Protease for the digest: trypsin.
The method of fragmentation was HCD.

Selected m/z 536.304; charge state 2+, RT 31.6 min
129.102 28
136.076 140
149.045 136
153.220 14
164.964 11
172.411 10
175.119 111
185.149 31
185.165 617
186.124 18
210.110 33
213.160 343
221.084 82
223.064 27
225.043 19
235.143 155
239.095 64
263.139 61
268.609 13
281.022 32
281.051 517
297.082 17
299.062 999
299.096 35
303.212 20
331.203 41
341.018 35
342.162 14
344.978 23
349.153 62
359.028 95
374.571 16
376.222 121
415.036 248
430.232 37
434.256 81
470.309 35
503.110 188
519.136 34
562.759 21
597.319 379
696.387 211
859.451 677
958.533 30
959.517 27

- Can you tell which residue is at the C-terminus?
  Arginine [R].

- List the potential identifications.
  IVYVYMKR [99%]

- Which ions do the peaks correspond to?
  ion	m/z
y1	175.119
y2	303.212
y3	434.256
y4	597.319
y5	696.387
y6	859.451
y6++	430.232
b2	213.160
b3	376.222
a2	185.165
int(VY-CO)	235.143
int(VY)	263.139
imm Y	136.076